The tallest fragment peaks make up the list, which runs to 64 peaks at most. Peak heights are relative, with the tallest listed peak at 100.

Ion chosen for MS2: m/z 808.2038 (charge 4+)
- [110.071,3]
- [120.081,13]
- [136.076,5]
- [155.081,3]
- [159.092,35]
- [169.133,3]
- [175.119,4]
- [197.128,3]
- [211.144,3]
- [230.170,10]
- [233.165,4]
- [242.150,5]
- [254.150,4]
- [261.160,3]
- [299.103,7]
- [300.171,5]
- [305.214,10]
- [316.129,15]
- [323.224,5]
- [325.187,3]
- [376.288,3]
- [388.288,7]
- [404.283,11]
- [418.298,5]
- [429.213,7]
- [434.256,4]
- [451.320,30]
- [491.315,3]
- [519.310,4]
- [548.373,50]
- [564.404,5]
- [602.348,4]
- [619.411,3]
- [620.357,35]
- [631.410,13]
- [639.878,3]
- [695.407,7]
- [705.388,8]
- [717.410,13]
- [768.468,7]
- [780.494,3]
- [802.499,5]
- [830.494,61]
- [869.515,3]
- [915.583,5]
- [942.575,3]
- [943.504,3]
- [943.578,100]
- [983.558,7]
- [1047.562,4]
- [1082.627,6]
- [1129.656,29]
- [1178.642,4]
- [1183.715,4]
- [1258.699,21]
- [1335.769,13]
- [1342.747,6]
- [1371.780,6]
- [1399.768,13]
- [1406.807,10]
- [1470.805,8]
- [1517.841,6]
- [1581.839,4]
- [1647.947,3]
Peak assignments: y1 +K(+304.21) = 451.320, y2 +P = 548.373, y3 +M(+15.99) = 695.407, y6 +NTH = 1047.562, y9 +PVV = 1342.747, y10 +G = 1399.768, y11 +A = 1470.805, b1 +(+304.21)-V = 404.283, b2 +S = 491.315, b3 +E = 620.357, b4 +P = 717.410, b5 +L = 830.494, b6 +L = 943.578, b7 +W = 1129.656, b8 +E = 1258.699, b9 +L = 1371.780, y3-CH4SO = 631.410, y4-CH4SO = 768.468, y5-CH4SO = 869.515, y6-CH4SO = 983.558, y7-CH4SO = 1082.627, y10-CH4SO = 1335.769, y11-CH4SO = 1406.807, y12-NH3 = 1581.839, y13-CH4SO = 1647.947, b3-H2O = 602.348, a1 = 376.288, a5 = 802.499, a6 = 915.583, internal GP = 155.081, internal PV-CO = 169.133, internal PV = 197.128, internal PL = 211.144, internal LF-CO = 233.165, internal LQ = 242.150, internal GPV = 254.150, internal LF = 261.160, internal LW = 300.171, internal WE = 316.129, internal AGPV = 325.187, internal LWE = 429.213, immonium H = 110.071, immonium F = 120.081, immonium W = 159.092, intact tag = 305.214
Sequence: (+304.21)-VSEPLLWELFLQAGPVVNTHM(+15.99)PK(+304.21), probability 0.99
Chemical formula: C138[13C]14H239N31[15N]4O39S | Precursor mass error: -0.2 ppm | Backbone bonds with an ion: 16 of 22 | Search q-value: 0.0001 | Source protein: Splicing factor 3B subunit 4 (Sf3b4, Q8QZY9) | Residues: 24-46 | Taxon: Mus musculus | Residues whose order the peaks leave open: F10-Q12, P15-V17, N18-H20

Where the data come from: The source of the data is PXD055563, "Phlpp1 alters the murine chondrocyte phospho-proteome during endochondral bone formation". Species: Mus musculus. Conditions of this sample: material: chondrocytes; extract: total protein (unenriched); fraction: 07. Digestion enzyme: trypsin. Mass spectrometer: Orbitrap Fusion Lumos.